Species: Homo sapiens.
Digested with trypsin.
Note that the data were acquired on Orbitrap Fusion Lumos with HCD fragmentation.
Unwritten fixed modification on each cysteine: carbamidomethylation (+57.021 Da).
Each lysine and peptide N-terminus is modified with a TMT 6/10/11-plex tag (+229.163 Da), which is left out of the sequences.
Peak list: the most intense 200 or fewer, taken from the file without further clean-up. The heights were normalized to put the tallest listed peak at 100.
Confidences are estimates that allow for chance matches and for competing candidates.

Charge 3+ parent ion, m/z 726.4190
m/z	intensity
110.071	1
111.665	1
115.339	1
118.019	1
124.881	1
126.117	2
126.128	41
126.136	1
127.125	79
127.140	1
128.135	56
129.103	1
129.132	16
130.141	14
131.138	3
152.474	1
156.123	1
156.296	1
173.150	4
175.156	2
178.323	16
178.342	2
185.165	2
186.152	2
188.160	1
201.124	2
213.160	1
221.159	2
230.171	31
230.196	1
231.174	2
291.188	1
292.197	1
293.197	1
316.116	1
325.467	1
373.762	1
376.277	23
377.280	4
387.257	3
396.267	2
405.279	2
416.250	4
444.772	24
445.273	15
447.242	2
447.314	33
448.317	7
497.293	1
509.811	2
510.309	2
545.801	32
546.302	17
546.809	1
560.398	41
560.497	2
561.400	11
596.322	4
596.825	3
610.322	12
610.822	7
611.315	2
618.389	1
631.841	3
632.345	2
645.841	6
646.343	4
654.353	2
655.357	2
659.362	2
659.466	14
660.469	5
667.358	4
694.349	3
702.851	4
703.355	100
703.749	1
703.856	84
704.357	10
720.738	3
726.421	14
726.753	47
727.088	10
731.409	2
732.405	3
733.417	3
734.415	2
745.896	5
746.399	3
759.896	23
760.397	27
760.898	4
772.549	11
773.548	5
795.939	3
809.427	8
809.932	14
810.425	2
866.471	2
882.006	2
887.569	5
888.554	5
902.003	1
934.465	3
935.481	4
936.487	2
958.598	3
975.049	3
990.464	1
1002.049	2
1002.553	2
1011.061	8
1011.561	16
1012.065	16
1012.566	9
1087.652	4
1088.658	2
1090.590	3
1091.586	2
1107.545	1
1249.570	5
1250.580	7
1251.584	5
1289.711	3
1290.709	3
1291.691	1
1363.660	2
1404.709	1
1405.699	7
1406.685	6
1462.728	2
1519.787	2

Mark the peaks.
126.117 is reporter, 126.128 is reporter, 126.136 is reporter, 127.125 is reporter, 128.135 is reporter, 129.132 is reporter, 130.141 is reporter, 131.138 is reporter, 185.165 is LV-CO internal, 213.160 is LV internal, 230.171 is tag ion, 231.174 is tag ion+i, 316.116 is DEA internal, 376.277 is y1, 377.280 is y1+i, 387.257 is b2(2+), 416.250 is b1, 444.772 is b3(2+), 445.273 is b3(2+)+i, 447.314 is y2, 448.317 is y2+i, 545.801 is b5(2+), 546.302 is b5(2+)+i, 546.809 is b5(2+)+2i, 560.398 is y3, 561.400 is y3+i, 610.322 is b6(2+), 610.822 is b6(2+)+i, 645.841 is b7(2+), 646.343 is b7(2+)+i, 659.466 is y4, 660.469 is y4+i, 694.349 is b8-H2O(2+), 703.355 is b8(2+), 703.856 is b8(2+)+i, 704.357 is b8(2+)+2i, 720.738 is precursor-NH3(3+), 726.421 is precursor(3+), 759.896 is b9(2+), 760.397 is b9(2+)+i, 760.898 is b9(2+)+2i, 772.549 is y5, 773.548 is y5+i, 809.427 is b10(2+), 809.932 is b10(2+)+i, 887.569 is y6, 1087.652 is y8, 1088.658 is y8+i, 1090.590 is b5, 1091.586 is b5+i, 1289.711 is y10, 1290.709 is y10+i, 1405.699 is b8

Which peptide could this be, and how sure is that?
WKDSDEADLVLAK [99%]

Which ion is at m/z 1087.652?
m/z 1087.652 = y8; the last 8 residues (EADLVLAK), charge 1+.